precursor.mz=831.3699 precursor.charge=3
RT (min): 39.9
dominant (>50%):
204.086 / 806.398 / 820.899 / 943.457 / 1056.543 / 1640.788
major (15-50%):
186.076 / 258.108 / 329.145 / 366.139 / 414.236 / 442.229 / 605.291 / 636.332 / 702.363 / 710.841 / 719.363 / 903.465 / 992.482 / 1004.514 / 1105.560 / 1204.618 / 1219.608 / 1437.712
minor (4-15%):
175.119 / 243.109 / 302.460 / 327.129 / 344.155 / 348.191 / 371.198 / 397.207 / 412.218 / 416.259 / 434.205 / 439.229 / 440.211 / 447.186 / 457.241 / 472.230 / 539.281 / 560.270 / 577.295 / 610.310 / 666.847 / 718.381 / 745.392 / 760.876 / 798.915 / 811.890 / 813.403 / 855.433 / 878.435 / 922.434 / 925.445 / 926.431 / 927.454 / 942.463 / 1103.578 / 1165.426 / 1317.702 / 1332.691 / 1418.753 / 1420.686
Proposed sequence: GYN(HexNAc2Hex4)VTGTFNIHSK
Certainty: probable, 90%
Runners-up: nothing close
Error: +5.2 ppm
Share of listed intensity explained: 39%
Cleavages seen: 5 of 12
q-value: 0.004
Order taken from the database: G1-N3, G6-T7, F8-I10, H11-K13
Assignments: 371.198 -> y3 | 745.392 -> y6 | 903.465 -> y8 | 1004.514 -> y9 | 1103.578 -> y10 | 434.205 -> b4 | 186.076 -> HexNAc-H2O | 204.086 -> HexNAc | 366.139 -> HexHexNAc | 719.363 -> Y0 2+ | 820.899 -> Y1 2+ | 922.434 -> Y2 2+ | 1437.712 -> Y0 | 1640.788 -> Y1

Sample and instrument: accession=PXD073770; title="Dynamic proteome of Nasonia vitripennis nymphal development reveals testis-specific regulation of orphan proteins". Sample: Nasonia vitripennis. Proteins were digested with trypsin. Instrument for these spectra: Q Exactive HF.